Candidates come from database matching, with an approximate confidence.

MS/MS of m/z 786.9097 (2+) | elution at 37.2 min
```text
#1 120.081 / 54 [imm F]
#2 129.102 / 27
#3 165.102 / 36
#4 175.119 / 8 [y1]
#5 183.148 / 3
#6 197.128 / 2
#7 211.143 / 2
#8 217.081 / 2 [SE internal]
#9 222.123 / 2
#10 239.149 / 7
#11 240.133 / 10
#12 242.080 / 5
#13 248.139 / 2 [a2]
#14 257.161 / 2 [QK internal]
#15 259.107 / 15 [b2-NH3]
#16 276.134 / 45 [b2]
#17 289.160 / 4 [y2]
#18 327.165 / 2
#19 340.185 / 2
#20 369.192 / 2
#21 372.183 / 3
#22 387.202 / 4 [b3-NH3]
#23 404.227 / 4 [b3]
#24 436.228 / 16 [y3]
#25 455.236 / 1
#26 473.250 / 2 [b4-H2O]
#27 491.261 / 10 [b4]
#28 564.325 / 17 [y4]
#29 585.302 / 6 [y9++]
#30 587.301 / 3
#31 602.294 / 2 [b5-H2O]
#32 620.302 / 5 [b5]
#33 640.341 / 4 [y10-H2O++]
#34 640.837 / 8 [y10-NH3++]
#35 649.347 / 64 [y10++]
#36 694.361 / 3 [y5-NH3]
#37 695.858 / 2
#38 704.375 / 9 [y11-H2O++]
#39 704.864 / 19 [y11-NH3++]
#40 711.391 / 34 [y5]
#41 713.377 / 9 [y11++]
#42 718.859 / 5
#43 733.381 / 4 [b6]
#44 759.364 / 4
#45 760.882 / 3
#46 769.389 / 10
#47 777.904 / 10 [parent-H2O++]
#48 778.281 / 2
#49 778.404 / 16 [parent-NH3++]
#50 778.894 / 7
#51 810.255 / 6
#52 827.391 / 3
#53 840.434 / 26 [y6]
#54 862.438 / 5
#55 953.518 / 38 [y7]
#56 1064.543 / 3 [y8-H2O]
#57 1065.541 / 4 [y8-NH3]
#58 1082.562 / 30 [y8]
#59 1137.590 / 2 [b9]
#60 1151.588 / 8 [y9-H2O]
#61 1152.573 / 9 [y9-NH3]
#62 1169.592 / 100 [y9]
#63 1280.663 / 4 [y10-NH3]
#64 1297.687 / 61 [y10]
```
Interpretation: FQKSELEFKFNR [very high]
Modified residues: none
Formula: C73H109N19O20
Matched intensity: 81%
Bonds covered: 11 of 11
Species: Homo sapiens
Measured neutral mass: 1571.805 Da
Stretches of unproven order: none

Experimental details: The specimen is from Homo sapiens. Protein cleavage by trypsin. Acquired with HCD fragmentation.